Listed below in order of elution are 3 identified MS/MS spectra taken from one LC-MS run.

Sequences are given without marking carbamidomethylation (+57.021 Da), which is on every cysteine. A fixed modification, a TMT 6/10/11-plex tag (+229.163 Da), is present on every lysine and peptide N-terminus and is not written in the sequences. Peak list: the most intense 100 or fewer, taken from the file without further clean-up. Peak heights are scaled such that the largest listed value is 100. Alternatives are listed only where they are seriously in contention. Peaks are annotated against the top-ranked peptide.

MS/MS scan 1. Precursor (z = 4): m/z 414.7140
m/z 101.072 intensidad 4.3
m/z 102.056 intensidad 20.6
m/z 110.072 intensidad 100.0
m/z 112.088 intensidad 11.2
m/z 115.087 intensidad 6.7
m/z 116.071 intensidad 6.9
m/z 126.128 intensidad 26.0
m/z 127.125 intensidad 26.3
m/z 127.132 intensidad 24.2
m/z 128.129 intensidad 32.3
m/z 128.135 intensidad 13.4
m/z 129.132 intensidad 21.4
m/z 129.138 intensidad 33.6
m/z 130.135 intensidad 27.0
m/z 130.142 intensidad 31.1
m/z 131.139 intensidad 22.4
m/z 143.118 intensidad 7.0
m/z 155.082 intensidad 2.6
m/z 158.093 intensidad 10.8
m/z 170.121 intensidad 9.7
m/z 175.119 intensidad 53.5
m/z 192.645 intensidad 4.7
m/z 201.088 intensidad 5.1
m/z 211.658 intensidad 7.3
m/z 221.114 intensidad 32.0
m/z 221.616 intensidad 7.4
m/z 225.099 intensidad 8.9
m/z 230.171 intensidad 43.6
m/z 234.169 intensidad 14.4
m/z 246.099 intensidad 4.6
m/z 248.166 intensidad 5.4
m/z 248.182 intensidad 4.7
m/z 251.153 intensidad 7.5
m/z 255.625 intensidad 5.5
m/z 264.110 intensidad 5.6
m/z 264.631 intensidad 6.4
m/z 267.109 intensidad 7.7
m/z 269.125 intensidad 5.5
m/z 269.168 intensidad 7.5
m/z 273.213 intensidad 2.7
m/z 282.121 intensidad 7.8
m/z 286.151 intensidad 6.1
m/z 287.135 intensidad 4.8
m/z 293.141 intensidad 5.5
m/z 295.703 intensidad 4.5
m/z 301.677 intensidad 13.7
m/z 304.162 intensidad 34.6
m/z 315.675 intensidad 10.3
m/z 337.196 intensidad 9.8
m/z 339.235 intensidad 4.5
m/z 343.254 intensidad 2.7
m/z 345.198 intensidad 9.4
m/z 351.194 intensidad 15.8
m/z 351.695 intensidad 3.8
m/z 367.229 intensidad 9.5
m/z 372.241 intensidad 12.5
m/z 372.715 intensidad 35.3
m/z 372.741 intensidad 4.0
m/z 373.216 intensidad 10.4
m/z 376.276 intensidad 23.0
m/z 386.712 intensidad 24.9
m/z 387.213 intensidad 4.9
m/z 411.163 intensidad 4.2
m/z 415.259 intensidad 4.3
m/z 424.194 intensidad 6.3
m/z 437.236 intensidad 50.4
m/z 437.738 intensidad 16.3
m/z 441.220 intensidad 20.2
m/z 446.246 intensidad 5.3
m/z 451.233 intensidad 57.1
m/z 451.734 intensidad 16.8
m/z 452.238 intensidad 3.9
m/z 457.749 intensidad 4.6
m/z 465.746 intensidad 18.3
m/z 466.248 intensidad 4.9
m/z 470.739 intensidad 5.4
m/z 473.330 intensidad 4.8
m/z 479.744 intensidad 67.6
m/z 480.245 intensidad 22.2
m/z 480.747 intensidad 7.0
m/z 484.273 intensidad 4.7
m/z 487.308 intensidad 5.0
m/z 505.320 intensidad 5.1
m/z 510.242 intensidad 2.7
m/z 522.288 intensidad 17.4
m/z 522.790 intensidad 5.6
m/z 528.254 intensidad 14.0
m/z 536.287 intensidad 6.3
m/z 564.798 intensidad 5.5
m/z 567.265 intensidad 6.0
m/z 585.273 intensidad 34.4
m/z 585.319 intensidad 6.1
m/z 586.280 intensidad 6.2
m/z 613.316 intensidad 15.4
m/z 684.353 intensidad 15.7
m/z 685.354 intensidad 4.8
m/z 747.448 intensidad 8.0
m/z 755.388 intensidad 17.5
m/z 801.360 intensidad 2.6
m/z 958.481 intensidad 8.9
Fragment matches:
175.12  y1+
304.16  y2+
441.22  y3+
221.11  y3++
528.25  y4+
264.63  y4++
585.27  y5+
293.14  y5++
345.20  b1+
251.15  b2++
315.68  b3++
351.19  b4++
386.71  b5++
451.23  b6++
958.48  b7+
479.74  b7++
536.29  b8++
564.80  b9++
158.09  y1-NH3+
286.15  y2-H2O+
287.14  y2-NH3+
424.19  y3-NH3+
510.24  y4-H2O+
255.63  y4-H2O++
567.27  y5-H2O+
484.27  b2-NH3+
613.32  b3-NH3+
684.35  b4-NH3+
470.74  b7-H2O++
201.09  int(EA)
225.10  int(SH)
264.11  int(GSH-H2O)
267.11  int(HE)
282.12  int(GSH)
411.16  int(GSHE)
102.06  immonium E
110.07  immonium H
112.09  immonium R-NH3
230.17  tag ion
126.13  tag reporter
127.13  tag reporter
127.13  tag reporter
128.13  tag reporter
128.14  tag reporter
129.13  tag reporter
129.14  tag reporter
130.14  tag reporter
130.14  tag reporter
131.14  tag reporter
221.62  y3++ isotope
351.70  b4++ isotope
387.21  b5++ isotope
451.73  b6++ isotope
452.24  b6++ 2nd isotope
480.25  b7++ isotope
480.75  b7++ 2nd isotope
586.28  y5+ isotope
685.35  b4-NH3+ isotope
Leading candidate: DREAAEGLGSHER [secure]
Molecular formula: C64[13C]4H111N22[15N]O25
Error: +2.6 ppm
Matched intensity: 72%
Source protein: Calpain-2 catalytic subunit (Capn2, O08529)

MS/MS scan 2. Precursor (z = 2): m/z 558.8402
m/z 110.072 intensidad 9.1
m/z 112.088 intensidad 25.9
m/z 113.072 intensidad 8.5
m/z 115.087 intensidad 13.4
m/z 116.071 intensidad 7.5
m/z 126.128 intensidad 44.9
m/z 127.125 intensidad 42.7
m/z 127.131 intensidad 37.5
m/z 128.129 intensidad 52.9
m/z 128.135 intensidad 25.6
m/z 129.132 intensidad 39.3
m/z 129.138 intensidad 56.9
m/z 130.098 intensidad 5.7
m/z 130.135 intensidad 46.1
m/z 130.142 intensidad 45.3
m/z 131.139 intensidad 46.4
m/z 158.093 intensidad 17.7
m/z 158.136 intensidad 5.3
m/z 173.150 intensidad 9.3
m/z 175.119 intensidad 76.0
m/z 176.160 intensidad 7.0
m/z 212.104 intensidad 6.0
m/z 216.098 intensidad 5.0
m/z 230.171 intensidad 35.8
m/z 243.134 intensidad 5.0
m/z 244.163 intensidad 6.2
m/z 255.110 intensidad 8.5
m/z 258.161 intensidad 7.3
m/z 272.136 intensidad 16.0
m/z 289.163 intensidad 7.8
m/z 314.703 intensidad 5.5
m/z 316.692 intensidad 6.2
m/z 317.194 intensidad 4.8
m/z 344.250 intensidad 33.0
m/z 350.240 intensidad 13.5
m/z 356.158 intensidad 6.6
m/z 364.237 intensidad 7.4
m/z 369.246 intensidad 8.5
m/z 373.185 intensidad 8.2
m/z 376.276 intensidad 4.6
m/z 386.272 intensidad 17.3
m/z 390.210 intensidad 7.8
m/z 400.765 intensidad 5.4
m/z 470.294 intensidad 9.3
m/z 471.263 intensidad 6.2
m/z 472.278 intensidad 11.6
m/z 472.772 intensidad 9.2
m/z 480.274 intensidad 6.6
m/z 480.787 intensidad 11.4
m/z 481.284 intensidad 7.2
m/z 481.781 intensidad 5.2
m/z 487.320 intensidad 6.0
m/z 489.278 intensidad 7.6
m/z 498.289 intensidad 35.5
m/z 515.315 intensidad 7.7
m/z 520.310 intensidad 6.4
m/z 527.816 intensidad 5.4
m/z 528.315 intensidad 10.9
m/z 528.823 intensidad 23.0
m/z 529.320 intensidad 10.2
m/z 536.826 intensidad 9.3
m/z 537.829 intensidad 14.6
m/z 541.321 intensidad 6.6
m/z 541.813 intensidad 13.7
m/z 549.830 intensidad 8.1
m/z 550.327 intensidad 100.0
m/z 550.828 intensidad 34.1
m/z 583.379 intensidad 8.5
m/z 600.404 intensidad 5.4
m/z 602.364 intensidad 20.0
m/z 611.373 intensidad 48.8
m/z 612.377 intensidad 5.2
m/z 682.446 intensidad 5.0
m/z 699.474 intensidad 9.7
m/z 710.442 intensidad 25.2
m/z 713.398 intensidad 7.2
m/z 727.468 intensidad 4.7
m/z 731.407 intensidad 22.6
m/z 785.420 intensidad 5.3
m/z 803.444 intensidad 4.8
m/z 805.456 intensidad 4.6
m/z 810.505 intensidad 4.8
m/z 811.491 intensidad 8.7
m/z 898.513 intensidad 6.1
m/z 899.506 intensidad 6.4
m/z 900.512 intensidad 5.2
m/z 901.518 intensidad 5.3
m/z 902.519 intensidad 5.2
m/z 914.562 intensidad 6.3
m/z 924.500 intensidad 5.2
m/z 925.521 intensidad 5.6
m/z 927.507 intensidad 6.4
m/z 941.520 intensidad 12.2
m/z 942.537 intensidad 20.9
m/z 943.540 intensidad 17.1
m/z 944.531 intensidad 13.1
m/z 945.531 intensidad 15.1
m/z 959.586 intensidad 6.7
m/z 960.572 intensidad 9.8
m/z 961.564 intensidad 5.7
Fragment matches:
175.12  y1+
289.16  y2+
390.21  y3+
489.28  y4+
602.36  y5+
731.41  y6+
386.27  b1+
515.32  b2+
727.47  b4+
364.24  b4++
158.09  y1-NH3+
272.14  y2-NH3+
373.19  y3-NH3+
471.26  y4-H2O+
713.40  y6-H2O+
498.29  b2-NH3+
611.37  b3-NH3+
710.44  b4-NH3+
810.51  b5-H2O+
811.49  b5-NH3+
487.32  a2+
600.40  a3+
699.47  a4+
549.83  precursor-H2O++
550.33  precursor-NH3++
216.10  int(TN)
243.13  int(EL)
112.09  immonium R-NH3
230.17  tag ion
126.13  tag reporter
127.13  tag reporter
127.13  tag reporter
128.13  tag reporter
128.14  tag reporter
129.13  tag reporter
129.14  tag reporter
130.14  tag reporter
130.14  tag reporter
131.14  tag reporter
550.83  precursor-NH3++ isotope
612.38  b3-NH3+ isotope
Leading candidate: RELVTNR [secure]
Molecular formula: C44[13C]4H86N15[15N]O14
Error: +4.0 ppm
Matched intensity: 66%
Source protein: 2-oxoglutarate dehydrogenase complex component E1 (Ogdh, Q60597)

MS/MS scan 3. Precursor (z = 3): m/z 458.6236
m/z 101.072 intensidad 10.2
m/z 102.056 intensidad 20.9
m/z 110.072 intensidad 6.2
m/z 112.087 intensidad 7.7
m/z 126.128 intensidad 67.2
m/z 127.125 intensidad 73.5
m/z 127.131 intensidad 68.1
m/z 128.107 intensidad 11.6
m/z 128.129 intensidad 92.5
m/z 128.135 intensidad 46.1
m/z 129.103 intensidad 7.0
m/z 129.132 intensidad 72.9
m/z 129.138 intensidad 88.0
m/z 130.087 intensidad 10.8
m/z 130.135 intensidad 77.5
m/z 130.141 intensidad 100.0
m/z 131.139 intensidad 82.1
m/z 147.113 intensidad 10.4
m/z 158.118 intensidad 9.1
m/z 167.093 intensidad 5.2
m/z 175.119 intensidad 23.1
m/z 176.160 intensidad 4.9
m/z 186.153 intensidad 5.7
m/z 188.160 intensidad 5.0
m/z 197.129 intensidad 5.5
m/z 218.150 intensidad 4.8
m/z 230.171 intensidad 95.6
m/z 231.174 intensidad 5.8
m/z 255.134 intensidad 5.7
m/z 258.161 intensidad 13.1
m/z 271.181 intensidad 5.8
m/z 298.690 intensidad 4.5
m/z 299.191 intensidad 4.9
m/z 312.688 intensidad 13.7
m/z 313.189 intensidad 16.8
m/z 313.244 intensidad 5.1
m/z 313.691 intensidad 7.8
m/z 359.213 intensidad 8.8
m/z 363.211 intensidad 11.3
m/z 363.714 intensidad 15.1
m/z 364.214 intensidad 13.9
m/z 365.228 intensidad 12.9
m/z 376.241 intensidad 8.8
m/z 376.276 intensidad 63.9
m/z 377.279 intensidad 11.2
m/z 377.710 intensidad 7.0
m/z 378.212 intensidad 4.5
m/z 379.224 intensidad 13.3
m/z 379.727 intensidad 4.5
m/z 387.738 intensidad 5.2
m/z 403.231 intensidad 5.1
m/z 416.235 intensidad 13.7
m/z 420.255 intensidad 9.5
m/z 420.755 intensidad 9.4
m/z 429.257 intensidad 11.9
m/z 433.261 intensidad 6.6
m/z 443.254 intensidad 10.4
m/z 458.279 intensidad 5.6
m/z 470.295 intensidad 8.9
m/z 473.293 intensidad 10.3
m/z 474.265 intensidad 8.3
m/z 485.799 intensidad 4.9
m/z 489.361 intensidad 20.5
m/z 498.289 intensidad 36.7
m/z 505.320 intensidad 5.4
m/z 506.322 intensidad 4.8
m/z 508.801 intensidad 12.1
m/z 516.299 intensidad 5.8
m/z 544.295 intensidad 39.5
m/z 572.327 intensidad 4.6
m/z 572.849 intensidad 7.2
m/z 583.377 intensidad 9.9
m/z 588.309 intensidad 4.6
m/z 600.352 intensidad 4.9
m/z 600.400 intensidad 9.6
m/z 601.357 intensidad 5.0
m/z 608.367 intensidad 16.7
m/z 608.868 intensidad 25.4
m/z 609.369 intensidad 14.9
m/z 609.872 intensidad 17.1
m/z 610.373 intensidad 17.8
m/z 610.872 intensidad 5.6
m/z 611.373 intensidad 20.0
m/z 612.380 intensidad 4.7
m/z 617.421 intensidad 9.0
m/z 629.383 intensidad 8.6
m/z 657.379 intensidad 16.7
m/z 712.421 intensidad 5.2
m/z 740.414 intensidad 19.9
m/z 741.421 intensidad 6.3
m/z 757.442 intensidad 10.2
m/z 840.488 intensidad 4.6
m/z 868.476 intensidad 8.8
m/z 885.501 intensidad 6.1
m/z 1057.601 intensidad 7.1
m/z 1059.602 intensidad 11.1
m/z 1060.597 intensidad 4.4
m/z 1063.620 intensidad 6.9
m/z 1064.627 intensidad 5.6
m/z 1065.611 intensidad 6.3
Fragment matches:
376.28  y1+
489.36  y2+
617.42  y3+
359.21  b1+
258.16  b2++
757.44  b4+
379.22  b4++
885.50  b5+
443.25  b5++
498.29  b2-NH3+
611.37  b3-NH3+
740.41  b4-NH3+
868.48  b5-NH3+
600.40  a3+
101.07  immonium Q
102.06  immonium E
112.09  immonium R-NH3
230.17  tag ion
126.13  tag reporter
127.13  tag reporter
127.13  tag reporter
128.13  tag reporter
128.14  tag reporter
129.13  tag reporter
129.14  tag reporter
130.14  tag reporter
130.14  tag reporter
131.14  tag reporter
231.17  tag ion isotope
377.28  y1+ isotope
379.73  b4++ isotope
612.38  b3-NH3+ isotope
741.42  b4-NH3+ isotope
Leading candidate: ERLEQIK [secure]
Molecular formula: C55[13C]8H110N14[15N]2O17
Error: +3.3 ppm
Matched intensity: 66%
Source protein: Eukaryotic translation initiation factor 3 subunit A (Eif3a, P23116)

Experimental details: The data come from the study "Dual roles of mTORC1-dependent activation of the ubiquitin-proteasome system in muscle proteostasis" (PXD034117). Derived from Mus musculus. Sample conditions: material: skeletal muscle. The peptides come from proteins digested with trypsin. MS used: Q Exactive HF.